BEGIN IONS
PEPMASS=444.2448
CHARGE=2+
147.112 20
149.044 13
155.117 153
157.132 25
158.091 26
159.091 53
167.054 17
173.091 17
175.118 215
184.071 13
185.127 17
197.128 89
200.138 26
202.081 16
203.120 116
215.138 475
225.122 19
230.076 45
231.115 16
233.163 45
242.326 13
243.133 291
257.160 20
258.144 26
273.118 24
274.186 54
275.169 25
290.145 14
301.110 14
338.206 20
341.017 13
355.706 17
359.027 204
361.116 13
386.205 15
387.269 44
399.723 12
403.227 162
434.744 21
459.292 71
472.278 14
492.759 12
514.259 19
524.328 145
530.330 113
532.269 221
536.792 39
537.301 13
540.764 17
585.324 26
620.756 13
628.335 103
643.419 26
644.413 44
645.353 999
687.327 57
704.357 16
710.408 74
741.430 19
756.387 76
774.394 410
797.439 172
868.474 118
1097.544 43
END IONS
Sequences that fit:
1) LELELDR (50%)
2) IEIELDR (50%)
Mass alone cannot separate the I and L versions.
Identified fragments for the leading candidate: 645.353 -> y5 | 215.138 -> a2 | 774.394 -> y6 | 243.133 -> b2 | 532.269 -> y4 | 175.118 -> y1 | 403.227 -> y3 | 756.387 -> y6-18 | 158.091 -> y1-17 | 273.118 -> y2-17 | 338.206 -> b3-18 | 225.122 -> b2-18 | 514.259 -> y4-18 | 386.205 -> y3-17 | 290.145 -> y2

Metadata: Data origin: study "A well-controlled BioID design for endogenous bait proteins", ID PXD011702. Sample origin: Homo sapiens. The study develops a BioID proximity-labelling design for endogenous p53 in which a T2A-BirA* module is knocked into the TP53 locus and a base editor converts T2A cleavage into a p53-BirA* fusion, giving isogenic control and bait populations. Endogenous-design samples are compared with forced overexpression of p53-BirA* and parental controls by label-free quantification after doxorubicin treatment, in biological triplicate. Experimental condition: strain: HCT116; material: cells; treatment: doxorubicin and biotin; dose: doxorubicin 1 µM; biotin 50 µM; time: 24 h; medium: McCoy's 5A with dialyzed FBS; extract: streptavidin enrichment of biotinylated proteins. The enzyme used for digestion was trypsin. Which instrument? Q Exactive. The software merged each recognised isotope cluster into one peak at charge 1.